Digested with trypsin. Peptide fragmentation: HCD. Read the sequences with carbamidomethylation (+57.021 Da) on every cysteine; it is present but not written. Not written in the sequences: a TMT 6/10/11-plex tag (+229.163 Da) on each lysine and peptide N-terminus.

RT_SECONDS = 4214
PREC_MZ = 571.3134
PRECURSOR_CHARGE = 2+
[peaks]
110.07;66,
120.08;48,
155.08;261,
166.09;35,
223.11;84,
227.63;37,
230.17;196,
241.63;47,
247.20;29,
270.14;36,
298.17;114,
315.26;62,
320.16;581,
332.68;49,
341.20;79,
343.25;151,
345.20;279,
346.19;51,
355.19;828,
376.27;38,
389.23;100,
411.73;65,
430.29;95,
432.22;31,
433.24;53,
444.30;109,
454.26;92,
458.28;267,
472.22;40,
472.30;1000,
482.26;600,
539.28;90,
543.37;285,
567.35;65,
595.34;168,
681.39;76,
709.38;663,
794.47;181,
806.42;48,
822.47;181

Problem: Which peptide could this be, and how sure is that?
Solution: {"DHINLPGF": "secure"}

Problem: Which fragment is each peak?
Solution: 166.09 [y1], 223.11 [y2], 320.16 [y3], 433.24 [y4], 345.20 [b1], 482.26 [b2], 595.34 [b3], 709.38 [b4], 355.19 [b4++], 822.47 [b5], 411.73 [b5++], 346.19 [b4-H2O++], 454.26 [a2], 567.35 [a3], 681.39 [a4], 794.47 [a5], 155.08 [internal-PG], 110.07 [imm H], 120.08 [imm F], 230.17 [intact tag]

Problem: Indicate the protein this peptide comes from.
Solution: Purine nucleoside phosphorylase (PNP, P00491, Homo sapiens), residues 134 to 141; the same sequence is also encoded elsewhere (other genes: 3).

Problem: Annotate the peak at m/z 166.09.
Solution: The peak at m/z 166.09 comes from y1, that is, the last residue (F), charge 1+.